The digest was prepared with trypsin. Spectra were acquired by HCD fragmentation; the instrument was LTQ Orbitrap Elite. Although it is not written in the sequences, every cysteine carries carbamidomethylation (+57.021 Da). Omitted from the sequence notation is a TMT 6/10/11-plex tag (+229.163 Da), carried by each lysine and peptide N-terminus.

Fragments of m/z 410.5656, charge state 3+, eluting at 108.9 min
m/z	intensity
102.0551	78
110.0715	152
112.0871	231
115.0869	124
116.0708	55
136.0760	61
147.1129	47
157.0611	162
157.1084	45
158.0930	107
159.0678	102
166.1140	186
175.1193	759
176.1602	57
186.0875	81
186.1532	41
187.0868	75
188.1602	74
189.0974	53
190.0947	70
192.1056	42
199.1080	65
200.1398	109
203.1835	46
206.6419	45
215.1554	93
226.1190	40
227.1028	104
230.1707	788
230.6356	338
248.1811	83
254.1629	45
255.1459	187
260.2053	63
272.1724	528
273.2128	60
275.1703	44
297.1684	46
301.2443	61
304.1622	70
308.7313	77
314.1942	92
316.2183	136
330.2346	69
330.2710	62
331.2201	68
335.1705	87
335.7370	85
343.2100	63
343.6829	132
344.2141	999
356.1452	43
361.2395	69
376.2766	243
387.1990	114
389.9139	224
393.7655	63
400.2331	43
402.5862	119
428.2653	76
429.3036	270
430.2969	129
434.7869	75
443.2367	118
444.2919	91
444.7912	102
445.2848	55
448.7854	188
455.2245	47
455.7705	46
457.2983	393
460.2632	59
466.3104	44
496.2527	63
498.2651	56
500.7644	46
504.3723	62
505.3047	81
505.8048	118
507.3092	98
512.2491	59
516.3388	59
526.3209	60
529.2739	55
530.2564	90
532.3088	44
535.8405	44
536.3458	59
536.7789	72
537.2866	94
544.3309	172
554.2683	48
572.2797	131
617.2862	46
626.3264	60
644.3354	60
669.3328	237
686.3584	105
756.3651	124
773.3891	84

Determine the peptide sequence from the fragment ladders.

The precursor, m/z 410.5656 with charge state 3+, has neutral mass 1228.675 Da.

From a start of water plus a proton (19.018), the y ions read from the C-terminal end:
y1 175.1193: +156.1015 = R
y2 331.2201: +156.1008 = R
y3 460.2632: +129.0431 = E
y5 686.3584: +226.0952 = perhaps E + P (order unknown)
y6 773.3891: +87.0307 = S
Delta mass, final y ion to intact peptide (MH+): 456.29 = perhaps A + R, or L/I + N, or Q + V, after taking off the terminal +229.16 (order unknown)

Reading from the N-terminal end, the b series starts at a proton (1.007):
b1 344.2141: +343.2068 = N with the terminal +229.16
b2 457.2983: +113.0842 = L/I
b3 544.3309: +87.0326 = S

Putting the steps together: NLS(226.0952 Da)ERR. This is not a full sequence. Mass does not tell L from I, so L stands for either.

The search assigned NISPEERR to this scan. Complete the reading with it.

Gap 226.0952 -> PE (226.095)
Calculated mass 1228.673 Da; observed 1228.675 Da.

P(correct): 99%
Peaks accounted for:
344.2141,b1
230.1707,whole tag
175.1193,y1
457.2983,b2
230.6356,y3++
429.3036,a2
669.3328,y5-NH3
112.0871,imm. R-NH3
166.1140,y2++
544.3309,b3
316.2183,a1
343.6829,y5++
572.2797,y4-NH3
756.3651,y6-NH3
443.2367,y3-NH3
387.1990,y6++
158.0930,y1-NH3
686.3584,y5
314.1942,y2-NH3
335.1705,y5-NH3++
773.3891,y6
102.0551,imm. E
331.2201,y2
526.3209,b3-H2O
516.3388,a3
460.2632,y3
512.2491,PEER internal
157.1084,y1-H2O
356.1452,PEE internal